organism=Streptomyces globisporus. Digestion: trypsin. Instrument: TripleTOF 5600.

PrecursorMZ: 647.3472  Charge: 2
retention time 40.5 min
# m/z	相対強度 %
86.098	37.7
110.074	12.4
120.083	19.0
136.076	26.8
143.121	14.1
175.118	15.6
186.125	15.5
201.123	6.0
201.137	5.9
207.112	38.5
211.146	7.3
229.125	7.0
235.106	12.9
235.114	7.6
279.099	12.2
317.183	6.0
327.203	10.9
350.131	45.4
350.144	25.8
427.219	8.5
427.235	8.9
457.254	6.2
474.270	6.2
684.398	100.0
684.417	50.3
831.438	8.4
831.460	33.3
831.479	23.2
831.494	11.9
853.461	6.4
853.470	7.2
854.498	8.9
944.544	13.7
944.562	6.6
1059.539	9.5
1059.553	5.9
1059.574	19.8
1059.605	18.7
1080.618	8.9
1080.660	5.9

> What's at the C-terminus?
Arginine, symbol R.

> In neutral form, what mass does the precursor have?
First m/z − 1.00728, then × 2: 1292.680 Da.

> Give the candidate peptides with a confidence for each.
AYDLFPILGER [0.99]

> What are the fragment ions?
86.098  immonium L/I
120.083  immonium F
136.076  immonium Y
175.118  y1+
207.112  a2+
235.106  b2+
350.131  b3+
474.270  y4+
684.398  y6+
831.479  y7+
944.562  y8+
1059.574  y9+

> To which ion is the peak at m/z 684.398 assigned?
Peak at m/z 684.398, assigned y6+: the last 6 residues (PILGER), charge 1+.

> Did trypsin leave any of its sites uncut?
None.

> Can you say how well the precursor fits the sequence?
The error is +2.6 ppm, given a calculated m/z of 647.3455.